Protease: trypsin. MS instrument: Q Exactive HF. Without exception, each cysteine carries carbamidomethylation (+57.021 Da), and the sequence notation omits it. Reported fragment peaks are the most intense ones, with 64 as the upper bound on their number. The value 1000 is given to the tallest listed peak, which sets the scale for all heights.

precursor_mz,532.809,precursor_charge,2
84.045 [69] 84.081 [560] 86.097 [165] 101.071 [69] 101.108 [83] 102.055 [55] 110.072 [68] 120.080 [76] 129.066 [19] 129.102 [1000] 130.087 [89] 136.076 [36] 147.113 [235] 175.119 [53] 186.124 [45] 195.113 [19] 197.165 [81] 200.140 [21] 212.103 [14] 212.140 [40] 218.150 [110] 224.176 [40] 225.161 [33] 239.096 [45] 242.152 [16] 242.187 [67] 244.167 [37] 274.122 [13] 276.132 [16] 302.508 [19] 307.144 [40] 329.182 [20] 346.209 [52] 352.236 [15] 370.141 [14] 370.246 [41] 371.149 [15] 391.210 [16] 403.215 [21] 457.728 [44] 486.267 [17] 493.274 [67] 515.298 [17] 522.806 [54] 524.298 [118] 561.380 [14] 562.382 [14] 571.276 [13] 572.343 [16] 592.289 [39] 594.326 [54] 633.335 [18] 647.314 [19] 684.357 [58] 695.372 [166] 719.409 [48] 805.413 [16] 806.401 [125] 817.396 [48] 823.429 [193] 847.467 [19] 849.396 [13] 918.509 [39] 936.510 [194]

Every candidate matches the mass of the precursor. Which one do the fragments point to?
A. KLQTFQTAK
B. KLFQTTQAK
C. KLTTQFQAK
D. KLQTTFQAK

(D)
Matched b and y ions per candidate: 10 for A, 9 for B, 11 for C and 14 for D.

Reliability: confident
Labelled peaks: 129.102 -> y1-H2O; 84.081 -> Imm-K-NH3; 147.113 -> y1; 936.510 -> y8; 823.429 -> y7; 695.372 -> y6; 86.097 -> Imm-L/I; 806.401 -> y7-NH3; 524.298 -> precursor-NH3 2+; 218.150 -> y2; 130.087 -> y1-NH3; 101.108 -> a1; 120.080 -> Imm-F; 101.071 -> Imm-Q; 84.045 -> Imm-Q-NH3; 242.187 -> b2; 493.274 -> y4; 594.326 -> y5; 346.209 -> y3; 719.409 -> b6; 370.246 -> b3; 224.176 -> b2-H2O; 918.509 -> b8; 225.161 -> b2-NH3; 200.140 -> y2-H2O; 403.215 -> y7-H2O 2+; 329.182 -> y3-NH3; 847.467 -> b7; 242.152 -> internal LQ; 805.413 -> y7-H2O; 276.132 -> internal FQ; 572.343 -> b5; 352.236 -> b3-H2O